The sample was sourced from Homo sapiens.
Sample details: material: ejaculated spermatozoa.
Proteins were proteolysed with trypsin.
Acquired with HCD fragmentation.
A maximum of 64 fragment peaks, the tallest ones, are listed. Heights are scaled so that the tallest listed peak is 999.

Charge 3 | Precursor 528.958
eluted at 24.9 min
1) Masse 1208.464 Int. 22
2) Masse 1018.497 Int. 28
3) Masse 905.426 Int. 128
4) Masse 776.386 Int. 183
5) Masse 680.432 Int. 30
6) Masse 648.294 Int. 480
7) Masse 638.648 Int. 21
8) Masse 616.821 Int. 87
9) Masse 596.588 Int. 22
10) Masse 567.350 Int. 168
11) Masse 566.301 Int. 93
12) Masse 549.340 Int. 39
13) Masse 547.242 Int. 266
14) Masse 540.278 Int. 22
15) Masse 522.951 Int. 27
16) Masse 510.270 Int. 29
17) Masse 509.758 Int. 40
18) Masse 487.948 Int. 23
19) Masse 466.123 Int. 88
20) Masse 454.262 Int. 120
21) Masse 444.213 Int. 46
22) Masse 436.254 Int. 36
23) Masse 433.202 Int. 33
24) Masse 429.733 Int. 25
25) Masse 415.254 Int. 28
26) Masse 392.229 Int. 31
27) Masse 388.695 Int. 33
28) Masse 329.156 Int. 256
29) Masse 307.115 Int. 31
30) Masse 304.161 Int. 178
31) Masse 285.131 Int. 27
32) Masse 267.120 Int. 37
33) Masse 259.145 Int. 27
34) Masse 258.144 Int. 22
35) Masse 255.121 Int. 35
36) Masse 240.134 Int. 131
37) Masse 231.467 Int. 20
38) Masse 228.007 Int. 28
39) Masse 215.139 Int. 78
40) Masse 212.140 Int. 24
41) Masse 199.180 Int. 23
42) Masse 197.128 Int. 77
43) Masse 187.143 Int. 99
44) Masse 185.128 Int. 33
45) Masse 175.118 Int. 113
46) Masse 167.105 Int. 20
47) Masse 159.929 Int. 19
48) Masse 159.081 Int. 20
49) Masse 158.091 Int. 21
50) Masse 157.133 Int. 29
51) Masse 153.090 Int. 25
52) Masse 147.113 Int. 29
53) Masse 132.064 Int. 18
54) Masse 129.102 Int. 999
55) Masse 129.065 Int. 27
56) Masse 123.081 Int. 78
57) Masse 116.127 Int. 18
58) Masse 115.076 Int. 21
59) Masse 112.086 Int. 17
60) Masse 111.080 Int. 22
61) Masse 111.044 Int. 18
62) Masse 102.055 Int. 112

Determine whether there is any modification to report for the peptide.
Yes, record cyclisation to pyroglutamate on the N-terminus.

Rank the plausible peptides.
(-17.03)-QIKTLIEKTNEER
Conf.: 99%

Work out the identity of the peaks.
102.06 (imm(E)); 112.09 (imm(R-NH3)); 158.09 (y1-NH3); 175.12 (y1); 187.14 (TL-CO internal); 197.13 (a2); 215.14 (TL internal); 240.13 (EK-H2O internal); 258.14 (EK internal); 304.16 (y2); 388.70 (y6 2+); 433.20 (y3); 436.25 (b4-H2O); 444.21 (y7-H2O 2+); 454.26 (b4); 509.76 (y8 2+); 522.95 (precursor-H2O 3+); 547.24 (y4); 549.34 (b5-H2O); 566.30 (y9 2+); 567.35 (b5); 616.82 (y10 2+); 648.29 (y5); 680.43 (b6); 776.39 (y6); 905.43 (y7); 1018.50 (y8)

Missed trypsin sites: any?
2 (after K3 and K8).